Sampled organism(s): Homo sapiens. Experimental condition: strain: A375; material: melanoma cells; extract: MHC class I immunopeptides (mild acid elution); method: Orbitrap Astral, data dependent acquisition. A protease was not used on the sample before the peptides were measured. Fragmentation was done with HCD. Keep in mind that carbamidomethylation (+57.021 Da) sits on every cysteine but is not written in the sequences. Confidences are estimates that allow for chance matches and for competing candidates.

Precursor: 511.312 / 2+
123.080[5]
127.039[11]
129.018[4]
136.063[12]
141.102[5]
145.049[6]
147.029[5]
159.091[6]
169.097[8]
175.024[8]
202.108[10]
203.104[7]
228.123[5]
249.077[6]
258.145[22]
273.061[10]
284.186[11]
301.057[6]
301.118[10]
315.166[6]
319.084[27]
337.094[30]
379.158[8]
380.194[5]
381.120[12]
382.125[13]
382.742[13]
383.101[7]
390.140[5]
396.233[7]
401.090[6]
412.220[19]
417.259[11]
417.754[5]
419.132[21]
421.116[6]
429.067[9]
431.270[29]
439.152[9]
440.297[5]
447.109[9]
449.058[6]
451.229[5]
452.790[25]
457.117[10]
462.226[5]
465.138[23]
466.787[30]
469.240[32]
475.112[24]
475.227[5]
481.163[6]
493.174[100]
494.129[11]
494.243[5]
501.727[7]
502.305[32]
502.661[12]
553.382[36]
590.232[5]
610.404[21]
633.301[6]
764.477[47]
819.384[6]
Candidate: VARLLGPGPAA
Match probability: 99%
Modifications: none
Calculated mass: 1020.6080 Da
Bonds covered: 7 of 10
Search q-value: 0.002
From protein: Alpha-N-acetylglucosaminidase (NAGLU, P54802)
Residues the ladder does not order: V1-L4
What each peak is:
123.080[5] = ?
127.039[11] = ?
129.018[4] = ?
136.063[12] = ?
141.102[5] = ?
145.049[6] = ?
147.029[5] = ?
159.091[6] = ?
169.097[8] = ?
175.024[8] = ?
202.108[10] = ?
203.104[7] = ?
228.123[5] = ?
249.077[6] = ?
258.145[22] = y3
273.061[10] = ?
284.186[11] = ?
301.057[6] = ?
301.118[10] = ?
315.166[6] = y4
319.084[27] = ?
337.094[30] = ?
379.158[8] = ?
380.194[5] = ?
381.120[12] = ?
382.125[13] = ?
382.742[13] = b8 2+
383.101[7] = ?
390.140[5] = ?
396.233[7] = ?
401.090[6] = ?
412.220[19] = y5
417.259[11] = ?
417.754[5] = ?
419.132[21] = ?
421.116[6] = ?
429.067[9] = ?
431.270[29] = b9 2+
439.152[9] = ?
440.297[5] = b4
447.109[9] = ?
449.058[6] = ?
451.229[5] = ?
452.790[25] = ?
457.117[10] = ?
462.226[5] = ?
465.138[23] = ?
466.787[30] = b10 2+
469.240[32] = y6
475.112[24] = ?
475.227[5] = ?
481.163[6] = ?
493.174[100] = ?
494.129[11] = ?
494.243[5] = ?
501.727[7] = ?
502.305[32] = parent-H2O 2+
502.661[12] = ?
553.382[36] = b5
590.232[5] = ?
610.404[21] = b6
633.301[6] = ?
764.477[47] = b8
819.384[6] = ?